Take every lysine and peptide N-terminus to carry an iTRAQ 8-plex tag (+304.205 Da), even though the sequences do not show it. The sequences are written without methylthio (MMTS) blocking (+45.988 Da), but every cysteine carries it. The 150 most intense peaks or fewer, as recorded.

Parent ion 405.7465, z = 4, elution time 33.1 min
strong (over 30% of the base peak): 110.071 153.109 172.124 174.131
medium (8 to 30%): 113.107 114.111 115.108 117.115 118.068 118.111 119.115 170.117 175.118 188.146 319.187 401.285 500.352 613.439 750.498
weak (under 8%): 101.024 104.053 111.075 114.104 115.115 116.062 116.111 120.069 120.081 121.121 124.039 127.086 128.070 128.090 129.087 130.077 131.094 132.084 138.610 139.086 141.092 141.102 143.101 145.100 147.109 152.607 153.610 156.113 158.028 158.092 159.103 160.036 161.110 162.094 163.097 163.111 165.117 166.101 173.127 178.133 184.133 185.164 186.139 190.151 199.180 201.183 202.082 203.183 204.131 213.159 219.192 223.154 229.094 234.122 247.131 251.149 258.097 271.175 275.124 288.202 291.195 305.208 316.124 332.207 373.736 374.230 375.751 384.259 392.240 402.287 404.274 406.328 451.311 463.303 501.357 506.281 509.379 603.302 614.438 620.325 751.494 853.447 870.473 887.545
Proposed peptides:
  SNNLHHLVLIR [confident]
Modifications: only the fixed ones; Molecular formula: C65[13C]7H122N23[15N]O18; Error: -0.3 ppm; Explained intensity: 35%; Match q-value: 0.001; Precursor neutral mass: 1618.957 Da; Residues whose order the peaks leave open: none
Fragment assignments:
m/z 110.071: immonium H
m/z 111.075: immonium H iso1
m/z 113.107: reporter ion
m/z 114.104: reporter ion
m/z 114.111: reporter ion
m/z 115.108: reporter ion
m/z 115.115: reporter ion
m/z 116.111: reporter ion
m/z 117.115: reporter ion
m/z 118.111: reporter ion
m/z 119.115: reporter ion
m/z 121.121: reporter ion
m/z 158.092: y1-17
m/z 175.118: y1
m/z 271.175: y2-17
m/z 288.202: y2
m/z 375.751: y6^2
m/z 384.259: y3-17
m/z 392.240: b1
m/z 401.285: y3
m/z 402.287: y3 iso1
m/z 463.303: HLVL internal
m/z 500.352: y4
m/z 501.357: y4 iso1
m/z 506.281: b2
m/z 603.302: b3-17
m/z 613.439: y5
m/z 614.438: y5 iso1
m/z 620.325: b3
m/z 750.498: y6
m/z 853.447: b5-17
m/z 870.473: b5
m/z 887.545: y7

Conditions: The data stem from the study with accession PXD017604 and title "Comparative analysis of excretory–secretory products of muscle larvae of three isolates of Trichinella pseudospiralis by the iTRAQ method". The sample was sourced from Trichinella pseudospiralis. ES proteins digested enzymatically, labelled with iTRAQ (113/117 USA, 114/118 AUS, 115/119 RUS), pooled and fractionated; LC-MS/MS on Q Exactive. Experimental condition: material: excretory-secretory products of muscle larvae; time: muscle larva stage; isolates mixed: USA, Australia, Russia (2 channels each). Protease used: trypsin. Acquisition was done on Q Exactive.